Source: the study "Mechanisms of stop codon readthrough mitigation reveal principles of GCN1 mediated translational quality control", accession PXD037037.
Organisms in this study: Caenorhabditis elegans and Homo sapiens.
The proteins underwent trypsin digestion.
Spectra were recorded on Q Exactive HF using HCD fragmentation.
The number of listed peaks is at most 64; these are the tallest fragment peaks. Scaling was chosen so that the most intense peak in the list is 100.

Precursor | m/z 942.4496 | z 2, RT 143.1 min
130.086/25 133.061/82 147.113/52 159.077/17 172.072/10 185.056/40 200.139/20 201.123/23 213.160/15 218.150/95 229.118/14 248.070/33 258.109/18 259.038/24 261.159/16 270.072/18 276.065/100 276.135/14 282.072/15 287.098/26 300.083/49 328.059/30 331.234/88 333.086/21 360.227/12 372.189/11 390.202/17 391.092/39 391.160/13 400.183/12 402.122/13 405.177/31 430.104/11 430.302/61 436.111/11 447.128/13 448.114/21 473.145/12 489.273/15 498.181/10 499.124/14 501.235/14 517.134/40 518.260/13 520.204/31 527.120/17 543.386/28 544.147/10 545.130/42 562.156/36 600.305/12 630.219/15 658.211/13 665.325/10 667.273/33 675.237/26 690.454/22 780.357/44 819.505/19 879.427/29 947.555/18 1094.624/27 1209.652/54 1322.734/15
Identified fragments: b2 (276.065) | y2 (218.150) | y3 (331.234) | y4 (430.302) | y10 (1209.652) | y1 (147.113) | b5-NH3 (545.130) | b3 (391.092) | b5 (562.156) | a2 (248.070) | int. DFQE (520.204) | int. FQE (405.177) | y5 (543.386) | y9 (1094.624) | int. DGN (287.098) | b6 (675.237) | y1-NH3 (130.086) | y2-NH3 (201.123) | y6 (690.454) | int. C(+57.02)DG (333.086) | b4 (448.114) | y2-H2O (200.139) | y7 (819.505) | int. QE (258.109) | y8 (947.555) | int. EFL (390.202) | int. FL (261.159) | int. EFLV (489.273) | y11 (1322.734) | int. LV (213.160) | int. ID (229.118) | int. FQ (276.135) | b6-NH3 (658.211) | int. C(+57.02)DGN (447.128) | int. DFQ (391.160) | int. QEFL (518.260) | int. FLV (360.227) | int. DGNI (400.183) | int. EFL-H2O (372.189) | b4-H2O (430.104) | int. GN (172.072) | b5-H2O (544.147)
Potential peptides:
* DC(+57.02)DGNIDFQEFLVIAK: 99%
PTMs: carbamidomethylation on C2 | Formula: C83H126N20O28S | Monoisotopic mass: 1882.8771 Da | Precursor mass error: +4.0 ppm | Intensity explained: 68% | Bond coverage: 14 of 15 | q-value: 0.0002 | Protein match: EF-hand domain-containing protein (cal-5, Q18136) | Neutral mass: 1882.885 Da